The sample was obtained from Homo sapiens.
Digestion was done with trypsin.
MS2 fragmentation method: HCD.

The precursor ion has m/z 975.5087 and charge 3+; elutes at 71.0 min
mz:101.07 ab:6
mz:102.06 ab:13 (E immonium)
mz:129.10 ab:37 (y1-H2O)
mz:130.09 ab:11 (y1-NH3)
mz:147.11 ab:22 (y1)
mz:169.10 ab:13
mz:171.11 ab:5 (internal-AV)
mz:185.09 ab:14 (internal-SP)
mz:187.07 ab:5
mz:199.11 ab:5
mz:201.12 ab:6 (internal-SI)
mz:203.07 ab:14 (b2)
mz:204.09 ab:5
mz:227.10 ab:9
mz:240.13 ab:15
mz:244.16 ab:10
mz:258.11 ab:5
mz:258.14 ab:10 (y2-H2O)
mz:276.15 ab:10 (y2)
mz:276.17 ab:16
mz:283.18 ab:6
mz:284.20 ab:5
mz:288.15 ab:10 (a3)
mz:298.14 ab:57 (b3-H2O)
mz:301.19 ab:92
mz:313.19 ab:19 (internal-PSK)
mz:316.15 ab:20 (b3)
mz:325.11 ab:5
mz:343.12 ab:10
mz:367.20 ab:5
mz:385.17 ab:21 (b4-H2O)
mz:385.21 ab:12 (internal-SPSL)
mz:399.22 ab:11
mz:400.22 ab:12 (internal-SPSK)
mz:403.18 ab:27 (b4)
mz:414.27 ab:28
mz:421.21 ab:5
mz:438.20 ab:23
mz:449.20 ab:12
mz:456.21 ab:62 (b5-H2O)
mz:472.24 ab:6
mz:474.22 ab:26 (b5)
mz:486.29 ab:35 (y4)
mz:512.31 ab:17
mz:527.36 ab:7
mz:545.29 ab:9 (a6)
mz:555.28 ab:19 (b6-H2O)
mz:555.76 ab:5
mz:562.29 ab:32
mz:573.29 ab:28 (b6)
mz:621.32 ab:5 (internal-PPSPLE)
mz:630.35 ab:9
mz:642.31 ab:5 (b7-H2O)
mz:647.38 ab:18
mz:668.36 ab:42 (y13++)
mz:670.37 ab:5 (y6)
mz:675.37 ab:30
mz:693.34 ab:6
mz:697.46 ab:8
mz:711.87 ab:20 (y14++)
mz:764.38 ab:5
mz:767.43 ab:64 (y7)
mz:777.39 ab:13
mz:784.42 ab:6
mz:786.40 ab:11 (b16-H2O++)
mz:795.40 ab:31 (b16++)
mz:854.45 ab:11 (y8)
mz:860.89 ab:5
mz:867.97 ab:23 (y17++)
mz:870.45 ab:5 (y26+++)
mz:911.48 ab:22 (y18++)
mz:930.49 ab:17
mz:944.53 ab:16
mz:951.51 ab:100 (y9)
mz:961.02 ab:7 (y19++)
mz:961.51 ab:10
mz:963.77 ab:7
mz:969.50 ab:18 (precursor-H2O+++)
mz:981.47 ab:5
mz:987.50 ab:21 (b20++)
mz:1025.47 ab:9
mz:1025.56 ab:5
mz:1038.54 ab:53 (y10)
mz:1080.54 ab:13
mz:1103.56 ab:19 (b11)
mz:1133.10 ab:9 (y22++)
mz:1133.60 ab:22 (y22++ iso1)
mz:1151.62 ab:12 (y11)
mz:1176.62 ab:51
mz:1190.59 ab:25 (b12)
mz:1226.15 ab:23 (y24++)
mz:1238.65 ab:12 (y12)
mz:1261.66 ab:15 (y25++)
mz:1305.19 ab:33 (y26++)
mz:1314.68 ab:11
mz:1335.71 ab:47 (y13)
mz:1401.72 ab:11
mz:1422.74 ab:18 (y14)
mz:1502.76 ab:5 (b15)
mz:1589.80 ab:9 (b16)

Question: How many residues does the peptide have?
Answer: 29 residues.

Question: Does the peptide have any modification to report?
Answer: None to report.

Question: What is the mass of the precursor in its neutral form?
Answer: 2923.504 Da = 3 × (m/z − 1.00728).

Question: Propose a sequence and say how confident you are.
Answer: DSISAVSSEKVSPSKSPSLSPSPPSPLEK, confident, 99%